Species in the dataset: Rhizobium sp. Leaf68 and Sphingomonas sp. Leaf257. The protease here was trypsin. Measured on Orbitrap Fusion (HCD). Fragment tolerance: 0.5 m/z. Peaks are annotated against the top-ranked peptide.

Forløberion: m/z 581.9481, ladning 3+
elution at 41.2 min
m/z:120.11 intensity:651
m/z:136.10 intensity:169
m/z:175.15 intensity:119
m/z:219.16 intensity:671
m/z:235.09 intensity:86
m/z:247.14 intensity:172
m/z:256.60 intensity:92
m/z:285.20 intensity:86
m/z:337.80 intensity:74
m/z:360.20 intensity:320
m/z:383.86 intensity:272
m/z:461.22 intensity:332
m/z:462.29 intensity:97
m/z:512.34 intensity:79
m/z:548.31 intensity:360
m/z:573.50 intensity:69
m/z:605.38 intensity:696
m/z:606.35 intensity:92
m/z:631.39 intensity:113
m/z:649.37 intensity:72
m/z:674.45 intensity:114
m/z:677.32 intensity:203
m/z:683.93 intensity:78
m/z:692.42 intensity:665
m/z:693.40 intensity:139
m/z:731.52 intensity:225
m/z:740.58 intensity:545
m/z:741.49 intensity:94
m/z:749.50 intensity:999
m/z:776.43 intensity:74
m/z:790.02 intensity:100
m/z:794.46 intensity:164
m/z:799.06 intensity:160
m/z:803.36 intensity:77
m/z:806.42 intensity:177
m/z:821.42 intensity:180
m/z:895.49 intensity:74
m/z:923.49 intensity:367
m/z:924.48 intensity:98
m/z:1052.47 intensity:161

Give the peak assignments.
y1 +R	175.15
y3 +GQ	360.20
y4 +T	461.22
y5 +S	548.31
y6 +G	605.38
y7 +S	692.42
y8 +E	821.42
y13 2+	749.50
y14 2+ +V	799.06
b2 +FV	247.14
b5 +LRD	631.39
b6 +Y	794.46
b7 +E	923.49
b8 +E	1052.47
y2-H2O	285.20
y7-H2O 2+	337.80
y8-H2O	803.36
y13-H2O 2+	740.58
y14-H2O 2+	790.02
a2	219.16
a7	895.49
imm. F	120.11
imm. Y	136.10
y6 13C	606.35
y7 13C	693.40
b7 13C	924.48

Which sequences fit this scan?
{"FVLRDYEESGSTGQR": "near certain, 99%"}